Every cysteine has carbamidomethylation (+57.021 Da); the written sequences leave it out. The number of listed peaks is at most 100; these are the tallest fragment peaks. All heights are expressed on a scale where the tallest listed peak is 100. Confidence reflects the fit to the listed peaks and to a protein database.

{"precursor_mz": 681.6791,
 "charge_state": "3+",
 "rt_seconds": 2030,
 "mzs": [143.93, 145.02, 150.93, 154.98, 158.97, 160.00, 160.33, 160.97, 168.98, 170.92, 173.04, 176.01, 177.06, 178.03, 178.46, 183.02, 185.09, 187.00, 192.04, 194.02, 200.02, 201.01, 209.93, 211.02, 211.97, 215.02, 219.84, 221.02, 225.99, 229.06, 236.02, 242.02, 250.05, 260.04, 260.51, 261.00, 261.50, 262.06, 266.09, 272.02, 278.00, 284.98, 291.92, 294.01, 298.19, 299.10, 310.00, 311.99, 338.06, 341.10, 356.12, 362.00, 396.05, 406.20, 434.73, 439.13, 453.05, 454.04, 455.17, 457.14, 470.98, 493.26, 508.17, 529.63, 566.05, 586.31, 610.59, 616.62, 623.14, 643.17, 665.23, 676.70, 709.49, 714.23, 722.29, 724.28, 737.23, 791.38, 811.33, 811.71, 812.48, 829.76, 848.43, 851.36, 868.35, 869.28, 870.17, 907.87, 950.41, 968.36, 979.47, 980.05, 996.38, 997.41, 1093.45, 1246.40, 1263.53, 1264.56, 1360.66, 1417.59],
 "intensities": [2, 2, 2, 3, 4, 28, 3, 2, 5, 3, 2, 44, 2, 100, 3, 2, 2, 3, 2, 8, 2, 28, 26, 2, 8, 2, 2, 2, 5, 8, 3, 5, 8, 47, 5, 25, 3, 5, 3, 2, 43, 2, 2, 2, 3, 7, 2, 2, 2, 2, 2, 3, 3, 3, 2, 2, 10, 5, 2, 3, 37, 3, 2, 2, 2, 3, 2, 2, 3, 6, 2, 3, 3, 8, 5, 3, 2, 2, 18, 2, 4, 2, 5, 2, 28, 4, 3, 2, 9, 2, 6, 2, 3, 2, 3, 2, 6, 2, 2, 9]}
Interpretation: DIVGP[+15.9949]KGPP[+15.9949]GPQGPAGEQGPR (prob. 60%) or DIVGPKGP[+15.9949]P[+15.9949]GPQGPAGEQGPR (prob. 10%)
The site of the modification is ambiguous.
Precursor neutral mass: 2042.015 Da
Ions assigned (best match):
201.01,a_2
229.06,b_2
406.20,y_8^2+
439.13,y_4-H2O
457.14,y_4
586.31,y_5
643.17,y_6
709.49,y_15^2+
714.23,y_7
811.33,y_8
868.35,y_9
869.28,y_9 isotope
907.87,y_19^2+
950.41,b_10
996.38,y_10
997.41,y_10 isotope
1093.45,y_11
1263.53,y_13
1264.56,y_13 isotope
1360.66,y_14
1417.59,y_15

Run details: For digestion, trypsin was used. For these spectra the fragmentation method was HCD. Expect fragment mass errors of up to 0.5 m/z.